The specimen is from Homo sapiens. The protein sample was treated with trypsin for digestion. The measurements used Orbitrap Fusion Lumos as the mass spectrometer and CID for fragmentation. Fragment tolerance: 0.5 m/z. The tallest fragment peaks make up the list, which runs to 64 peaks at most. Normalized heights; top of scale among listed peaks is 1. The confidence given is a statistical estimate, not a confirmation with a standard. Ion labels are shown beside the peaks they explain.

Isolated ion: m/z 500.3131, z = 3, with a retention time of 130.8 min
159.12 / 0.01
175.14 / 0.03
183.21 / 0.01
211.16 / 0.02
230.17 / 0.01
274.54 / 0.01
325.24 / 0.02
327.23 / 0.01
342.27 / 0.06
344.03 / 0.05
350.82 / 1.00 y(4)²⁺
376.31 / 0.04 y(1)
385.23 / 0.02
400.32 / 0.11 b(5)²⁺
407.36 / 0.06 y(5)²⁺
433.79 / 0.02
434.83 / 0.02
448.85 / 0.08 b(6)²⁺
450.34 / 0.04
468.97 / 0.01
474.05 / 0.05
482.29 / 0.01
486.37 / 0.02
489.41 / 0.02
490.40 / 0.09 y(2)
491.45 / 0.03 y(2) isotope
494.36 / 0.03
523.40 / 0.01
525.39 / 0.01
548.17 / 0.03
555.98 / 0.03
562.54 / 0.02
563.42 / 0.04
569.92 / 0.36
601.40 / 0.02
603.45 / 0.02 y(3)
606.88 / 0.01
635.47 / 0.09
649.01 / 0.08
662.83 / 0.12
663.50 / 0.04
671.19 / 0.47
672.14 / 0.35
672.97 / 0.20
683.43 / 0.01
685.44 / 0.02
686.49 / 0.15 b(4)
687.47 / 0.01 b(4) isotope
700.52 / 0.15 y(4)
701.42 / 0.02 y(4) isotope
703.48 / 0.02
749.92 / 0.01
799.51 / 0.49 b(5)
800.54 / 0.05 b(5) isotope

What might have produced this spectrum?
(+229.16)-EDIVIPLNK(+229.16) 99%

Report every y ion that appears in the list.
y1, y2, y3, y4 and y5.

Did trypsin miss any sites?
It has none.